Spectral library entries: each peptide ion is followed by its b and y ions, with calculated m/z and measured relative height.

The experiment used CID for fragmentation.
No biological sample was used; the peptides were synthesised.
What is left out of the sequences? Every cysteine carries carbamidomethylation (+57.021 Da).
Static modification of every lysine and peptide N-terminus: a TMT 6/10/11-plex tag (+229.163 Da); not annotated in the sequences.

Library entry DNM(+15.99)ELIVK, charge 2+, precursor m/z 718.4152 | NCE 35
345.1971	49	b(1)
376.2757	100	y(1)
459.2401	20	b(2)
475.3441	93	y(2)
489.2988	2	y(6)^2+
588.4282	40	y(3)
606.2755	9	b(3)
701.5123	63	y(4)
735.3181	31	b(4)
830.5549	24	y(5)
848.4022	25	b(5)
961.4862	60	b(6)
977.5903	12	y(6)
1060.5546	72	b(7)
1091.6332	40	y(7)

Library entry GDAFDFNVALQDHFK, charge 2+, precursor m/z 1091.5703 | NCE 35
376.2757	49	y(1)
402.2186	25	b(2)
473.2557	8	b(3)
523.3442	30	y(2)
593.8427	3	y(8)^2+
620.3242	8	b(4)
660.4031	100	y(3)
735.3511	82	b(5)
775.4300	20	y(4)
781.9119	3	y(11)^2+
830.4019	10	b(13)^2+
855.4460	4	y(12)^2+
882.4195	7	b(6)
890.9647	11	y(13)^2+
903.4886	18	y(5)
948.4781	7	y(14)^2+
996.4624	33	b(7)
1016.5726	28	y(6)
1095.5309	8	b(8)
1166.5680	32	b(9)
1186.6782	15	y(8)
1279.6520	23	b(10)
1300.7211	17	y(9)
1407.7106	11	b(11)
1447.7896	68	y(10)
1522.7375	41	b(12)
1562.8164	15	y(11)
1659.7965	3	b(13)
1709.8849	5	y(12)
1780.9220	20	y(13)
1806.8649	12	b(14)

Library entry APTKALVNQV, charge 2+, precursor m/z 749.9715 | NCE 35
301.2073	15	b(1)
360.1878	2	y(3)
464.3050	12	b(5)^2+
499.3078	1	b(3)
520.8470	37	b(6)^2+
570.3813	43	b(7)^2+
572.3402	1	y(5)
599.8715	6	y(9)^2+
627.4027	42	b(8)^2+
643.3774	2	y(6)
691.4320	100	b(9)^2+
856.5657	5	b(4)
927.6028	5	b(5)
1000.6353	2	y(7)
1040.6869	8	b(6)
1139.7552	13	b(7)
1198.7357	30	y(9)
1253.7982	4	b(8)

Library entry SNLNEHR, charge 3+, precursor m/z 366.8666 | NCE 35
156.5926	13	y(2)^2+
175.1190	14	y(1)
221.1139	6	y(3)^2+
278.1353	20	y(4)^2+
312.1779	30	y(2)
317.2022	5	b(1)
334.6774	25	y(5)^2+
391.6988	1	y(6)^2+
431.2452	100	b(2)
441.2205	47	y(3)
462.7405	26	b(6)^2+
544.3292	31	b(3)
555.2634	46	y(4)
658.3721	4	b(4)
668.3475	2	y(5)
787.4147	5	b(5)

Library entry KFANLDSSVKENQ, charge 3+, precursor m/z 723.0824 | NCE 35
294.2177	2	b(1)^2+
367.7519	4	b(2)^2+
403.2704	7	b(3)^2+
460.2919	25	b(4)^2+
516.8339	8	b(5)^2+
574.3474	100	b(6)^2+
587.4281	4	b(1)
617.8635	15	b(7)^2+
661.3795	16	b(8)^2+
681.8568	1	y(10)^2+
710.9136	22	b(9)^2+
747.4199	16	y(4)
805.5336	2	b(3)
846.4882	7	y(5)
889.5426	11	b(10)^2+
919.5765	4	b(4)
933.5203	11	y(6)
954.0639	9	b(11)^2+
1011.0854	9	b(12)^2+
1020.5523	27	y(7)
1032.6606	2	b(5)
1135.5792	8	y(8)
1147.6876	4	b(6)
1248.6633	2	y(9)
1362.7063	2	y(10)
1420.8201	1	b(9)

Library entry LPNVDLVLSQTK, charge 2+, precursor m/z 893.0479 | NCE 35
343.2543	46	b(1)
376.2757	10	y(1)
477.3234	14	y(2)
554.3500	6	b(3)
605.3820	10	y(3)
653.4184	9	b(4)
692.4140	39	y(4)
721.9244	12	y(11)^2+
768.4453	54	b(5)
805.4981	36	y(5)
881.5294	9	b(6)
904.5665	14	y(6)
980.5978	21	b(7)
1017.6506	50	y(7)
1093.6819	14	b(8)
1132.6775	18	y(8)
1180.7139	4	b(9)
1231.7460	4	y(9)
1308.7725	4	b(10)
1345.7888	2	y(10)
1409.8202	5	b(11)
1442.8416	100	y(11)

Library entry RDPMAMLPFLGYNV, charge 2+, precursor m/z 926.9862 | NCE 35
386.2713	5	b(1)
395.1925	2	y(3)
501.2982	20	b(2)
522.7802	10	b(7)^2+
565.2980	2	y(5)
571.3066	10	b(8)^2+
598.3510	17	b(3)
644.8408	15	b(9)^2+
701.3829	21	b(10)^2+
712.3665	33	y(6)
729.3915	6	b(4)
729.8936	32	b(11)^2+
800.4286	13	b(5)
809.4192	100	y(7)
811.4252	25	b(12)^2+
868.4467	88	b(13)^2+
931.4691	5	b(6)
1044.5532	56	b(7)
1053.5438	2	y(9)
1124.5809	1	y(10)
1141.6060	2	b(8)
1288.6743	11	b(9)
1352.6741	7	y(12)
1401.7584	8	b(10)
1458.7799	5	b(11)
1621.8433	2	b(12)

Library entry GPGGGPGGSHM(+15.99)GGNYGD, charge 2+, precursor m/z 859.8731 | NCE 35
287.1917	4	b(1)
354.1296	2	y(3)
384.2444	2	b(2)
441.2659	6	b(3)
495.7514	12	b(10)^2+
498.2874	10	b(4)
525.1940	1	y(5)
534.1960	1	y(11)^2+
555.3088	18	b(5)
569.2690	18	b(11)^2+
582.2155	7	y(6)
582.7224	2	y(12)^2+
597.7798	14	b(12)^2+
626.2905	8	b(13)^2+
652.3616	5	b(6)
668.2546	2	y(15)^2+
683.3120	78	b(14)^2+
709.3831	16	b(7)
716.7809	2	y(16)^2+
729.2509	14	y(7)
764.8437	100	b(15)^2+
766.4045	25	b(8)
793.3544	65	b(16)^2+
853.4365	2	b(9)
866.3098	1	y(8)
953.3418	6	y(9)
990.4955	55	b(10)
1010.3632	6	y(10)
1067.3846	2	y(11)
1137.5309	19	b(11)
1164.4375	10	y(12)
1194.5524	2	b(12)
1221.4590	4	y(13)
1251.5737	2	b(13)
1278.4803	2	y(14)
1432.5546	5	y(16)

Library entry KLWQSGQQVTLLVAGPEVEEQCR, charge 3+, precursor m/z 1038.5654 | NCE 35
463.2082	2	y(3)
587.4281	2	b(1)
592.2508	4	y(4)
637.2957	1	y(11)^2+
643.8847	3	b(7)^2+
693.8377	2	y(12)^2+
700.5121	2	b(2)
707.9140	15	b(8)^2+
721.2933	6	y(5)
757.4482	21	b(9)^2+
807.9720	31	b(10)^2+
820.3618	5	y(6)
850.4378	4	y(15)^2+
864.5141	49	b(11)^2+
886.5915	3	b(3)
914.4671	1	y(16)^2+
921.0561	84	b(12)^2+
949.4044	2	y(7)
970.5903	79	b(13)^2+
978.4964	2	y(17)^2+
1006.1089	100	b(14)^2+
1007.0071	97	y(18)^2+
1014.6501	3	b(4)
1046.4572	39	y(8)
1103.4786	94	y(9)
1147.6672	4	b(17)^2+
1158.7035	1	b(6)
1174.5157	60	y(10)
1197.2015	3	b(18)^2+
1261.7228	5	b(19)^2+
1273.5841	27	y(11)
1286.7621	2	b(7)
1326.2440	5	b(20)^2+
1386.6682	15	y(12)
1390.2733	2	b(21)^2+
1414.8207	2	b(8)
1470.2887	1	b(22)^2+
1499.7522	5	y(13)
1513.8892	4	b(9)
1600.7999	7	y(14)
1699.8684	2	y(15)
1728.0209	1	b(11)
1841.1050	1	b(12)

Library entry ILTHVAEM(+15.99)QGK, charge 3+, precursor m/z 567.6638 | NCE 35
281.1815	4	y(3)^2+
343.2543	3	b(1)
347.7261	57	b(4)^2+
354.6992	14	y(4)^2+
376.2757	16	y(1)
397.2603	40	b(5)^2+
419.2205	5	y(5)^2+
432.7789	42	b(6)^2+
433.2972	100	y(2)
454.7391	13	y(6)^2+
456.3383	7	b(2)
497.3002	89	b(7)^2+
504.2733	28	y(7)^2+
557.3860	14	b(3)
623.3266	2	y(9)^2+
634.8472	34	b(9)^2+
663.3579	17	b(10)^2+
679.8686	3	y(10)^2+
694.4449	42	b(4)
708.3912	26	y(4)
793.5134	28	b(5)
837.4338	18	y(5)
864.5505	12	b(6)
908.4709	21	y(6)
993.5930	5	b(7)
1007.5393	1	y(7)